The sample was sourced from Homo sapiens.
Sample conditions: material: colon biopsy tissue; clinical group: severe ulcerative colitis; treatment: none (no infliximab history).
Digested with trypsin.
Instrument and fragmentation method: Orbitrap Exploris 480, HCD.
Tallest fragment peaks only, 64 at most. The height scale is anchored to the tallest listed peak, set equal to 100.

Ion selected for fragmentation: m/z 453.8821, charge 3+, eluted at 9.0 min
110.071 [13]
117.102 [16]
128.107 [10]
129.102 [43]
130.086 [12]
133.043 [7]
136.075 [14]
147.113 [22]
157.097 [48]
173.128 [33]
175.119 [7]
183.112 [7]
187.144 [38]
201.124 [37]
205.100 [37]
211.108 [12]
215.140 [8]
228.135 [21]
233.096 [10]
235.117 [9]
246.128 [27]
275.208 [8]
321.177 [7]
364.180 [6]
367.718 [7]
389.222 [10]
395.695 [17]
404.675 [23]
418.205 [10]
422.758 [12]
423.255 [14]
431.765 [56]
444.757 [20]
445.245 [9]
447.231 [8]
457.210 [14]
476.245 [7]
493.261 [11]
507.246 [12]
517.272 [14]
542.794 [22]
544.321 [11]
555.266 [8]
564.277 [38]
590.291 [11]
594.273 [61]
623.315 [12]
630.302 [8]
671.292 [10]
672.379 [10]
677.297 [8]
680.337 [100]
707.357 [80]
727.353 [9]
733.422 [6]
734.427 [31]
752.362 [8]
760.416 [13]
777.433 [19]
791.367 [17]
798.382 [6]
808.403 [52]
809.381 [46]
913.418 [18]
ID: TMTIDAHTNGNGK, confident, 99%
Modified residues: none
Elemental formula: C54H90N18O21S
Calculated monoisotopic mass: 1358.6249 Da
Cleavages seen: 6 of 12
Protein match: Apolipoprotein B-100 (APOB, P04114)
Measured neutral mass: 1358.624 Da
Marked peaks:
110.071 [13] H immonium
117.102 [16] ?
128.107 [10] ?
129.102 [43] y1-H2O
130.086 [12] y1-NH3
133.043 [7] ?
136.075 [14] ?
147.113 [22] y1
157.097 [48] ?
173.128 [33] ?
175.119 [7] ?
183.112 [7] ?
187.144 [38] ?
201.124 [37] ?
205.100 [37] a2
211.108 [12] ?
215.140 [8] ?
228.135 [21] ?
233.096 [10] b2
235.117 [9] ?
246.128 [27] ?
275.208 [8] ?
321.177 [7] ?
364.180 [6] y7 2+
367.718 [7] ?
389.222 [10] ?
395.695 [17] ?
404.675 [23] ?
418.205 [10] ?
422.758 [12] ?
423.255 [14] ?
431.765 [56] ?
444.757 [20] ?
445.245 [9] ?
447.231 [8] b4
457.210 [14] y9 2+
476.245 [7] ?
493.261 [11] ?
507.246 [12] ?
517.272 [14] ?
542.794 [22] ?
544.321 [11] ?
555.266 [8] y11-H2O 2+
564.277 [38] y11 2+
590.291 [11] y6
594.273 [61] ?
623.315 [12] ?
630.302 [8] ?
671.292 [10] ?
672.379 [10] ?
677.297 [8] ?
680.337 [100] ?
707.357 [80] ?
727.353 [9] y7
733.422 [6] ?
734.427 [31] ?
752.362 [8] ?
760.416 [13] ?
777.433 [19] ?
791.367 [17] ?
798.382 [6] y8
808.403 [52] ?
809.381 [46] ?
913.418 [18] y9